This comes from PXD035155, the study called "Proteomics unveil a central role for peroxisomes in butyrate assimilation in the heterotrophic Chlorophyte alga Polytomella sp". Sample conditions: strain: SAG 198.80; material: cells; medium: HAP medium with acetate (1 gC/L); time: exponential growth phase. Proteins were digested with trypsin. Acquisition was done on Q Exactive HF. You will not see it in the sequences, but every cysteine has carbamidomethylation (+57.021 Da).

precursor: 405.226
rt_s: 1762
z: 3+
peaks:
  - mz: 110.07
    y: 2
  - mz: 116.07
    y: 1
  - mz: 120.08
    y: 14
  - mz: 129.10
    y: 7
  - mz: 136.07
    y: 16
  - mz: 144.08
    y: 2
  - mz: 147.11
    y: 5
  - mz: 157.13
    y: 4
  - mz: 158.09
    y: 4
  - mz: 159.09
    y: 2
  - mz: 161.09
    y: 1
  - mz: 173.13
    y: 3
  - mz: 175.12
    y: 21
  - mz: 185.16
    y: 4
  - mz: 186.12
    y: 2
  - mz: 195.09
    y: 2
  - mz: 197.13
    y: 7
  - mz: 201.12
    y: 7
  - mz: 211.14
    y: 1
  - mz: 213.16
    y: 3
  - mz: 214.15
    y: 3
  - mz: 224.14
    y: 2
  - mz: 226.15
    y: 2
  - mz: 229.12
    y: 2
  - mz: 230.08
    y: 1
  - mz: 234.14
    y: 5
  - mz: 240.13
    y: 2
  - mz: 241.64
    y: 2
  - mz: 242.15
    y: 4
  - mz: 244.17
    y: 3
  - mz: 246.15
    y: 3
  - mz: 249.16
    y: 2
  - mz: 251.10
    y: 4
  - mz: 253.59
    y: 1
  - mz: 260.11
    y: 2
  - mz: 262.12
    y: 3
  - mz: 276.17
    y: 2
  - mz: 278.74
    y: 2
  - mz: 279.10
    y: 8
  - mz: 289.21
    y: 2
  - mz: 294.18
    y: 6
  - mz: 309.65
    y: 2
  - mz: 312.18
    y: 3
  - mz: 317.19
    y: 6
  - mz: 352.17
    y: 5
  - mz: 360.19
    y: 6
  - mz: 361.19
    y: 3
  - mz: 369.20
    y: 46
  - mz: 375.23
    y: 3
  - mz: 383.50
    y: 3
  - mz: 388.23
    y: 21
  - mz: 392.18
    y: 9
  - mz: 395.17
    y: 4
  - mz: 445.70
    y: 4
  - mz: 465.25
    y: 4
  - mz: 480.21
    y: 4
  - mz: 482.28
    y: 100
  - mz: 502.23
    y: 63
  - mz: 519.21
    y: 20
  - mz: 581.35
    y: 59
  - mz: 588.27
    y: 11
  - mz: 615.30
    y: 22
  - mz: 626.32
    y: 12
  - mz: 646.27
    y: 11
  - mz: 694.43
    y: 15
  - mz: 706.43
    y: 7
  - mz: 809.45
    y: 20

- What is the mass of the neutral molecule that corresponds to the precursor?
  1212.656 Da [(m/z − 1.00728) × 3].

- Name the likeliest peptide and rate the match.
  1. QLYDIVLGHR [almost certain, 99%]

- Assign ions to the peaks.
  175.12 (y1) | 312.18 (y2) | 369.20 (y3) | 482.28 (y4) | 241.64 (y4^2) | 581.35 (y5) | 694.43 (y6) | 809.45 (y7) | 242.15 (b2) | 158.09 (y1-NH3) | 352.17 (y3-NH3) | 465.25 (y4-NH3) | 224.14 (b2-H2O) | 502.23 (b4-H2O) | 615.30 (b5-H2O) | 214.15 (a2) | 185.16 (int IV-CO) | 195.09 (int GH) | 213.16 (int IV) | 251.10 (int YD-CO) | 279.10 (int YD) | 392.18 (int LYD) | 110.07 (H immonium) | 136.07 (Y immonium)

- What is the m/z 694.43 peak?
  m/z 694.43 is due to y6, that is, the last 6 residues (IVLGHR), charge 1+.